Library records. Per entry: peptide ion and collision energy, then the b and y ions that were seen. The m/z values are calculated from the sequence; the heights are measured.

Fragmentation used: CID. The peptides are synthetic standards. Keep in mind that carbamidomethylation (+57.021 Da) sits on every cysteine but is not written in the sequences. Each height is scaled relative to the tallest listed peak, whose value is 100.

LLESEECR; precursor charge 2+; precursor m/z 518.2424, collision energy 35
'227.175': 67 b2
'356.218': 27 b3
'405.158': 41 y6²⁺
'443.250': 1 b4
'461.700': 17 y7²⁺
'680.267': 59 y5
'809.309': 100 y6
'922.393': 3 y7

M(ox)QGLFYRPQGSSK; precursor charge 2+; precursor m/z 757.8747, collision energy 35
'234.145': 4 y2
'276.101': 25 b2
'333.123': 29 b3
'378.198': 11 y4
'380.209': 7 y7²⁺
'446.207': 21 b4
'456.723': 21 b7²⁺
'461.741': 11 y8²⁺
'505.250': 7 b8²⁺
'506.257': 7 y5
'569.279': 21 b9²⁺
'591.817': 25 y10²⁺
'593.275': 21 b5
'597.790': 7 b10²⁺
'603.310': 75 y6
'620.328': 29 y11²⁺
'641.306': 14 b11²⁺
'684.357': 29 y12²⁺
'912.440': 68 b7
'922.474': 79 y8
'1009.492': 11 b8
'1069.542': 100 y9
'1137.551': 21 b9
'1182.627': 14 y10
'1194.572': 7 b10
'1239.648': 61 y11
'1281.604': 18 b11
'1368.636': 14 b12

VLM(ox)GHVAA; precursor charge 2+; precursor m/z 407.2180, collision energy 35
'161.092': 5 y2
'213.160': 30 b2
'260.160': 2 y3
'301.142': 4 y6²⁺
'327.176': 8 b6²⁺
'357.684': 34 y7²⁺
'360.195': 9 b3
'362.694': 60 b7²⁺
'454.241': 27 y5
'554.276': 7 b5
'601.276': 100 y6
'653.344': 13 b6
'714.360': 8 y7
'724.381': 9 b7

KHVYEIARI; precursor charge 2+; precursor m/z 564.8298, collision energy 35
'266.161': 2 b2
'365.230': 2 b3
'472.324': 3 y4
'499.283': 4 b8²⁺
'500.782': 100 y8²⁺
'528.293': 4 b4
'601.367': 3 y5
'657.336': 1 b5
'764.430': 24 y6
'863.499': 18 y7
'1000.557': 7 y8

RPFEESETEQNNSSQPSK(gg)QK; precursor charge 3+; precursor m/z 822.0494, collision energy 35
'254.161': 2 b2
'275.171': 2 y2
'351.201': 1 y5²⁺
'458.746': 2 y7²⁺
'502.262': 1 y8²⁺
'517.309': 2 y3
'530.272': 10 b4
'553.243': 1 b9²⁺
'604.341': 2 y4
'617.273': 3 b10²⁺
'659.315': 6 b5
'674.294': 14 b11²⁺
'680.334': 1 y11²⁺
'701.394': 100 y5
'731.316': 4 b12²⁺
'746.347': 7 b6
'774.832': 31 b13²⁺
'795.379': 8 y13²⁺
'859.901': 2 y14²⁺
'875.389': 17 b7
'882.377': 13 b15²⁺
'903.417': 2 y15²⁺
'916.485': 20 y7
'930.903': 2 b16²⁺
'976.437': 7 b8
'1003.517': 11 y8
'1095.488': 12 b18²⁺
'1105.480': 9 b9
'1117.560': 5 y9
'1159.518': 7 b19²⁺
'1231.603': 3 y10
'1233.538': 9 b10
'1347.581': 3 b11
'1461.624': 1 b12
'1635.688': 2 b14

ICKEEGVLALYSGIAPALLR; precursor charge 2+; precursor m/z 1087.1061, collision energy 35
'402.217': 2 b3
'472.324': 4 y4
'531.260': 12 b4
'557.302': 2 b10²⁺
'569.377': 57 y5
'587.353': 4 y11²⁺
'640.414': 44 y6
'660.302': 12 b5
'679.414': 2 y13²⁺
'710.861': 7 b13²⁺
'717.324': 4 b6
'753.498': 5 y7
'757.459': 4 y15²⁺
'767.403': 3 b14²⁺
'810.520': 48 y8
'816.392': 35 b7
'821.980': 6 y16²⁺
'851.448': 3 b16²⁺
'886.966': 6 b17²⁺
'897.552': 79 y9
'929.476': 48 b8
'943.508': 8 b18²⁺
'950.549': 11 y18²⁺
'1000.513': 41 b9
'1030.564': 15 y19²⁺
'1060.615': 100 y10
'1113.597': 36 b10
'1173.699': 72 y11
'1244.736': 60 y12
'1276.661': 30 b11
'1357.820': 61 y13
'1363.693': 23 b12
'1420.714': 3 b13
'1456.889': 8 y14
'1513.910': 29 y15
'1533.798': 29 b14
'1604.835': 35 b15
'1642.953': 8 y16
'1771.995': 9 y17
'1772.925': 7 b17
'1886.009': 3 b18
'1900.090': 1 y18
'1999.093': 9 b19

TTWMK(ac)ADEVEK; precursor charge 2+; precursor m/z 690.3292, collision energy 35
'276.155': 3 y2
'375.224': 5 y3
'389.182': 6 b3
'504.266': 8 y4
'520.222': 4 b4
'589.282': 100 y9²⁺
'619.293': 12 y5
'639.805': 3 y10²⁺
'761.365': 4 b6
'860.436': 28 y7
'876.392': 3 b7
'991.477': 23 y8
'1005.435': 3 b8
'1104.503': 4 b9
'1177.556': 13 y9
'1233.546': 6 b10

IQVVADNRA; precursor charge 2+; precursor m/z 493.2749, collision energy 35
'242.150': 51 b2
'323.169': 1 y6²⁺
'341.218': 31 b3
'360.199': 11 y3
'372.704': 1 y7²⁺
'436.733': 7 y8²⁺
'440.287': 30 b4
'448.751': 14 b8²⁺
'475.226': 35 y4
'511.324': 6 b5
'546.263': 34 y5
'626.351': 6 b6
'645.331': 64 y6
'740.394': 2 b7
'744.400': 100 y7
'872.458': 1 y8

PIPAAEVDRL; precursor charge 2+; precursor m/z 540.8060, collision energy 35
'211.144': 17 b2
'288.203': 1 y2
'379.234': 1 b4
'403.230': 1 y3
'435.738': 100 y8²⁺
'450.271': 1 b5
'475.259': 11 b9²⁺
'492.280': 1 y9²⁺
'502.298': 2 y4
'631.341': 3 y5
'702.378': 5 y6
'773.415': 2 y7
'870.468': 79 y8

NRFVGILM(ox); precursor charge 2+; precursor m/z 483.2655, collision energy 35
'166.053': 28 y1
'271.151': 5 b2
'279.137': 93 y2
'392.221': 5 y3
'400.742': 4 b7²⁺
'418.220': 7 b3
'426.244': 3 y7²⁺
'449.243': 28 y4
'517.288': 30 b4
'548.311': 5 y5
'574.310': 3 b5
'687.394': 100 b6
'695.380': 7 y6
'800.478': 58 b7

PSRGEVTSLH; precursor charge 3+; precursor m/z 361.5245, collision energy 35
'156.077': 50 y1
'171.100': 1 b3²⁺
'185.092': 2 b2
'199.611': 1 b4²⁺
'229.124': 6 y4²⁺
'264.132': 23 b5²⁺
'269.161': 5 y2
'278.658': 2 y5²⁺
'313.666': 21 b6²⁺
'341.193': 9 b3
'343.179': 3 y6²⁺
'356.193': 25 y3
'371.690': 1 y7²⁺
'407.706': 13 b8²⁺
'449.741': 18 y8²⁺
'457.241': 31 y4
'464.248': 5 b9²⁺
'493.257': 100 y9²⁺
'527.257': 13 b5
'556.309': 4 y5
'626.326': 8 b6
'727.373': 1 b7
'814.405': 5 b8